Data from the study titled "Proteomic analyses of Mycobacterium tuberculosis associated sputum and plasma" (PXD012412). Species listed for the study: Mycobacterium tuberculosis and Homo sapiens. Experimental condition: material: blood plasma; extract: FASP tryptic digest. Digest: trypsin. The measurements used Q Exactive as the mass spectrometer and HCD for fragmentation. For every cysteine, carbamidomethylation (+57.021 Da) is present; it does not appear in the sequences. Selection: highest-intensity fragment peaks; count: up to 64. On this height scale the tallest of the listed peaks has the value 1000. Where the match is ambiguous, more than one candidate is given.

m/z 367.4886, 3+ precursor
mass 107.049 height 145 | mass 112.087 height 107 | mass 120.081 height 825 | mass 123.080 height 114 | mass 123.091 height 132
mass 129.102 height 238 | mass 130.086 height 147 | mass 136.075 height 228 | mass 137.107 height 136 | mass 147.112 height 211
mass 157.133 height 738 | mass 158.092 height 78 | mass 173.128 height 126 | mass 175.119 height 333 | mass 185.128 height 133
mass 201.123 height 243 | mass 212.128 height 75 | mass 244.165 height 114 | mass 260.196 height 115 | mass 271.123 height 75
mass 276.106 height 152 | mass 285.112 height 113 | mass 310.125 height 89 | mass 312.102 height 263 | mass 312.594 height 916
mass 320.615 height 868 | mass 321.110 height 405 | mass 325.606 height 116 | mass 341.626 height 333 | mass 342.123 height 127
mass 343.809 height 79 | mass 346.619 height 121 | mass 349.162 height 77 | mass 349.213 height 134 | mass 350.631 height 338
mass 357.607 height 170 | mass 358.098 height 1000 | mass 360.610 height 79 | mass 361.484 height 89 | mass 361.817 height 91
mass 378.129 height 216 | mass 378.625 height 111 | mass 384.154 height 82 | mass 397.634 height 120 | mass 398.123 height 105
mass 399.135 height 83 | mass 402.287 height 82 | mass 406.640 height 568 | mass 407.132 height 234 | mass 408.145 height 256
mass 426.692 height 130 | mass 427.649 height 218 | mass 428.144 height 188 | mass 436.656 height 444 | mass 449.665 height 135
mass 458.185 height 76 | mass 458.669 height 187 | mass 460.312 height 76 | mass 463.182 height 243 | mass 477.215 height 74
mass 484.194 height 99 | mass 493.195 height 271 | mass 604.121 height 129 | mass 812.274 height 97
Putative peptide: not identified